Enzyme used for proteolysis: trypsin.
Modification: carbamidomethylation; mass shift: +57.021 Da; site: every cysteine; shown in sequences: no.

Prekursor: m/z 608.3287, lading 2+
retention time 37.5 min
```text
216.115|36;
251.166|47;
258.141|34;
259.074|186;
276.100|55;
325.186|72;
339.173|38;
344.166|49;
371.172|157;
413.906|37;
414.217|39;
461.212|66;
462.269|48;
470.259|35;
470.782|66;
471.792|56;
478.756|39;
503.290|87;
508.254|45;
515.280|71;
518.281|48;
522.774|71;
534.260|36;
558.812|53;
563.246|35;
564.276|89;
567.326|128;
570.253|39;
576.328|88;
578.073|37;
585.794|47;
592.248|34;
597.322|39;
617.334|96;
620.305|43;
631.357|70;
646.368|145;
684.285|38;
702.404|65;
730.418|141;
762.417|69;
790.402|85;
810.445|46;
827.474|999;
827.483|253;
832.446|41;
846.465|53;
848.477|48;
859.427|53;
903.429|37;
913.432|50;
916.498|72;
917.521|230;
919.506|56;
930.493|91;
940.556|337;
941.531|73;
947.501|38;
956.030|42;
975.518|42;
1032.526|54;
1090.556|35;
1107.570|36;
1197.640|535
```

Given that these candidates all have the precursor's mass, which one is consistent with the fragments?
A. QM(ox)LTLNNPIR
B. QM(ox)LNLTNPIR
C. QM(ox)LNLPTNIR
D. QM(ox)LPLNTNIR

D

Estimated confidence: very high, 99%
Fragment matches:
503.29 y_4
617.33 y_5
730.42 y_6
827.47 y_7
940.56 y_8
470.78 y_8^2
276.10 b_2
810.45 y_7-17
462.27 y_8-17^2
259.07 b_2-17
325.19 b_3-64
371.17 b_3-18
576.33 p-64^2